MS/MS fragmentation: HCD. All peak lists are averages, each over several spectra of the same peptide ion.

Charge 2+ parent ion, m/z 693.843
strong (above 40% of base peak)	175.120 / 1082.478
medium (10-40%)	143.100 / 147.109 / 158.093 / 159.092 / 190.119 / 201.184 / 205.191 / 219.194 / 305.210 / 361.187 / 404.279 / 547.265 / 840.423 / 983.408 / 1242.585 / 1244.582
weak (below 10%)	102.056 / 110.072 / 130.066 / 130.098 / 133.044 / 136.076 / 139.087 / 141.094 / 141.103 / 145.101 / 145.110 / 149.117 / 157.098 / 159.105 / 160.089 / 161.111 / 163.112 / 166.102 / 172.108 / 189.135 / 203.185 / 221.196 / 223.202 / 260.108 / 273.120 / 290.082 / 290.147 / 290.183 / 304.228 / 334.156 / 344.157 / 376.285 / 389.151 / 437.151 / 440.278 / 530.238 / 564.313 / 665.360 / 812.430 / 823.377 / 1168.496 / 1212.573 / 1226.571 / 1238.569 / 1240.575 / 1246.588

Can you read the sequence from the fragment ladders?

Given a precursor m/z of 693.843 and a charge of 2+, the neutral mass equals 1385.671 Da.

Reading from the C-terminal end, the y series starts at water plus a proton (19.018):
y1 175.120: +156.102 = R
y2 290.147: +115.027 = D
y3 361.187: +71.040 = A
y4 547.265: +186.078 = W
y6 823.377: +276.112 = tentatively E + F, order unknown
y 983.408: +160.031 = tentatively C + G, order unknown
What remains between the final y ion and the whole peptide (MH+)? 403.27 = V with the terminal +304.21

From a start of one proton (1.007), the b ions read from the N-terminal end:
b1 404.279: +403.272 = V with the terminal +304.21
b 564.313: +160.034 = tentatively C + G, order unknown
b 840.423: +276.110 = tentatively E + F, order unknown
b 1212.573: +372.150 = a gap consistent with W + W
Gap from the last b ion to MH+ - H2O: 156.10 = R

From these steps alone: (+304.21)-V[160.034][276.110]WADR.

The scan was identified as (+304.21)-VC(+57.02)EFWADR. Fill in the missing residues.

160.034: C(+57.02), 160.031 by calculation
276.110: EF, 276.111 by calculation
Peptide mass: 1385.670 Da (calculated).

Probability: 0.99
Peak labels:
175.120: y1
404.279: b1
983.408: y7
159.092: imm W
361.187: y3
305.210: intact tag
840.423: b4
547.265: y4
158.093: y1-NH3
823.377: y6
290.082: C(+57.02)E internal
437.151: C(+57.02)EF internal
273.120: y2-NH3
376.285: a1
344.157: y3-NH3
133.044: imm C(cam)
564.313: b2
530.238: y4-NH3
290.147: y2
812.430: a4
1212.573: b7
334.156: FW internal
102.056: imm E
665.360: a3